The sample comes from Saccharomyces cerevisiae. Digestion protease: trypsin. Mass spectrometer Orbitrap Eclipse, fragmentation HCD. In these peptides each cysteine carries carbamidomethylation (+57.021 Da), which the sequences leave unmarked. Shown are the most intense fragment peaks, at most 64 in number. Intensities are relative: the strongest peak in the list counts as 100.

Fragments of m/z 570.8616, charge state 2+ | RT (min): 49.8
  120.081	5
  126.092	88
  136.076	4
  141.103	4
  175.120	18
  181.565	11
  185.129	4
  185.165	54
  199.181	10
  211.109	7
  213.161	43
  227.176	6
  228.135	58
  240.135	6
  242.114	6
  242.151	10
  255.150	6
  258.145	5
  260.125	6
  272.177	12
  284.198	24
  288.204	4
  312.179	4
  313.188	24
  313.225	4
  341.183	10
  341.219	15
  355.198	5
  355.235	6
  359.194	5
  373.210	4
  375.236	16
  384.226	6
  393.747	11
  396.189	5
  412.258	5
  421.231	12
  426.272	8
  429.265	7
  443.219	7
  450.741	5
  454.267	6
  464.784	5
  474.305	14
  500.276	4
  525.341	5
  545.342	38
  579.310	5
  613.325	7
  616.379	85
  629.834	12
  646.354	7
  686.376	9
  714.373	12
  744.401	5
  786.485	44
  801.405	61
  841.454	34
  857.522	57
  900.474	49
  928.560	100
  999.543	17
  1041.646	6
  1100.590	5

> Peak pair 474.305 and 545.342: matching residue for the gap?
A difference of 71.037 is observed; it matches alanine (A), residue mass 71.037.

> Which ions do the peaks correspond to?
y1 +R at 175.12, y2 +L at 288.20, y3 +S at 375.24, y4 +V at 474.31, y5 +A at 545.34, y6 +A at 616.38, y7 +K[+42.0106] at 786.49, y7^2 at 393.75, y8 +A at 857.52, y8^2 at 429.27, y9 +A at 928.56, y9^2 at 464.78, y10 +L at 1041.65, b2 +VL at 213.16, b3 +A at 284.20, b4 +A at 355.24, b5 +K[+42.0106] at 525.34, a2 at 185.17, internal-LA at 185.13, internal-AVS-H2O at 240.14, internal-AK[+42.0106] at 242.15, internal-AVS at 258.15, internal-AAK[+42.0106] at 313.19, internal-AAK[+42.0106]A at 384.23, internal-K[+42.0106]AAV at 412.26, internal-LAAK[+42.0106] at 426.27, immonium K(ac)-NH3 at 126.09

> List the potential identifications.
VLAAK[+42.0106]AAVSLR
How sure: high

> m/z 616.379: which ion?
The ion at m/z 616.379 is y6, corresponding to the last 6 residues (AAVSLR), charge 1+.